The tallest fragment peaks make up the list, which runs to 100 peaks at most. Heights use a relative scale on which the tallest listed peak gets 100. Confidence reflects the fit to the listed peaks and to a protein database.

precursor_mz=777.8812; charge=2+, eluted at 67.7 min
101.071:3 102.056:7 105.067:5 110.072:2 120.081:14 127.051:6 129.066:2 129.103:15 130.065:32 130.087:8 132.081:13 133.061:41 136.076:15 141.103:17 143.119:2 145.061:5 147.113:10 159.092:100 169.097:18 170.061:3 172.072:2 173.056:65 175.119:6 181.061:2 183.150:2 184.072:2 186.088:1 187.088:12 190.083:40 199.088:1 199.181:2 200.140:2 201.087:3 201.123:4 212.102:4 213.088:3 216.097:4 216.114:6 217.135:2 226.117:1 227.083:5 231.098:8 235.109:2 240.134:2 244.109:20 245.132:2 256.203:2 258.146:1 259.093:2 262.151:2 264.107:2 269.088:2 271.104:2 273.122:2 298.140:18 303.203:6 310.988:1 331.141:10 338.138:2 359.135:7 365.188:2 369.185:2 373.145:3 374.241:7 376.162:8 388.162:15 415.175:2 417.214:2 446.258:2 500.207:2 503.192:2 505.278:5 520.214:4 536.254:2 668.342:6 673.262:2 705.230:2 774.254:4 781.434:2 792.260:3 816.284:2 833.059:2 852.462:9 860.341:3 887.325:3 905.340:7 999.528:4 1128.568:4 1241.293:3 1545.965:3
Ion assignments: y1 = 147.113, y3 = 303.203, y4 = 374.241, y5 = 505.278, y6 = 668.342, y7 = 781.434, y8 = 852.462, y9 = 999.528, y10 = 1128.568, b2 = 259.093, y1-H2O = 129.103, y1-NH3 = 130.087, b3-H2O = 338.138, a1 = 102.056, a2 = 231.098, immonium F = 120.081, immonium Y = 136.076
Candidate: EEPAEFALYMAGVK
Match probability: 99%
Modified residues: none; Elemental formula: C71H107N15O22S; Monoisotopic mass: 1553.7436 Da; Intensity explained: 18%; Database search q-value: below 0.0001; Protein: ABC transporter, ATP-binding protein (FUT82_04210, A0A0B7GYK8); Location: 513-526; Residues whose order the peaks leave open: P3-A4, G12-V13

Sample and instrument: Cleavage enzyme: trypsin. Source instrument: Q Exactive.